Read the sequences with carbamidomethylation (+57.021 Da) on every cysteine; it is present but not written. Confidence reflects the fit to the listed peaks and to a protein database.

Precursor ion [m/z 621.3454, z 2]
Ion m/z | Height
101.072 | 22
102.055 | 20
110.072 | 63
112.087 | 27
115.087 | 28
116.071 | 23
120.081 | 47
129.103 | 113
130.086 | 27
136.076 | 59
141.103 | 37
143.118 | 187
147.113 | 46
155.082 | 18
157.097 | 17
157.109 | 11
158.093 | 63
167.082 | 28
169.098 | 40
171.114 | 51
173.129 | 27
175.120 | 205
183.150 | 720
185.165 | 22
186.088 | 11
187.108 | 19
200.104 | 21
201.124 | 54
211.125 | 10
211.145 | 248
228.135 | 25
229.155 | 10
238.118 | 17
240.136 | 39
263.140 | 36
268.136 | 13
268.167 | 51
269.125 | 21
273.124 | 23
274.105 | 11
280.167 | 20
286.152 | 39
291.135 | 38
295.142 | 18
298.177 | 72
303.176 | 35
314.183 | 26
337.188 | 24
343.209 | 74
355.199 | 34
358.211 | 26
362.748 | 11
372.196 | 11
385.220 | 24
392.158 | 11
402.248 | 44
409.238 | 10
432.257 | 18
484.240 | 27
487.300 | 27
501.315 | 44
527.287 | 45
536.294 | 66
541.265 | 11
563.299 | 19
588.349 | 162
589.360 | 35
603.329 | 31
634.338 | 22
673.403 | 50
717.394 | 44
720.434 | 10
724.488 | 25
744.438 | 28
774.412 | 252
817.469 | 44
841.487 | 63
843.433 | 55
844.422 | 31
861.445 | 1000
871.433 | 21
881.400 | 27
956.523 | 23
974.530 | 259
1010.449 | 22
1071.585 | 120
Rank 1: GIPLSGESVVQR (99%)
Formula: C53H92N16O18 | Monoisotopic mass: 1240.6776 Da | Mass error: -1.0 ppm | Explained intensity: 74% | Bonds covered: 10 of 11 | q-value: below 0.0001 | Protein: Small ribosomal subunit protein mS23 (rsm25, Q873E4) | Observed mass: 1240.676 Da | Order not fixed by the main ion series: G1-I2
What each peak is: 101.072 = immonium Q; 102.055 = immonium E; 112.087 = immonium R-NH3; 143.118 = a2; 157.109 = y1-H2O; 158.093 = y1-NH3; 169.098 = int(SV-H2O); 171.114 = b2; 173.129 = int(LS-CO); 175.120 = y1; 183.150 = int(IP-CO); 187.108 = int(SV); 201.124 = int(LS); 211.145 = int(IP); 228.135 = int(VQ); 268.167 = b3; 274.105 = int(SGE); 280.167 = int(PLS-H2O); 286.152 = y2-NH3; 298.177 = int(PLS); 303.176 = y2; 355.199 = int(PLSG); 385.220 = y3-NH3; 402.248 = y3; 484.240 = int(PLSGE); 501.315 = y4; 527.287 = y10-H2O 2+; 536.294 = y10 2+; 588.349 = y5; 717.394 = y6; 774.412 = y7; 843.433 = y8-H2O; 844.422 = y8-NH3; 861.445 = y8; 956.523 = y9-H2O; 974.530 = y9; 1071.585 = y10

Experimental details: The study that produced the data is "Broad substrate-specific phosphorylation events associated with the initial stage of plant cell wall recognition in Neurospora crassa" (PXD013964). The material is from Neurospora crassa. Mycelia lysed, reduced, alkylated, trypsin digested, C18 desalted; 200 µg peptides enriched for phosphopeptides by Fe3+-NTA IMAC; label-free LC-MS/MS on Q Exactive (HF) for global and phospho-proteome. Sample details: strain: FGSC 2489; genotype: wild type; medium: Vogel's salts, pre-grown on 2% sucrose; treatment: cellobiose; dose: 0.5%; time: 2 minute. Protease used: trypsin.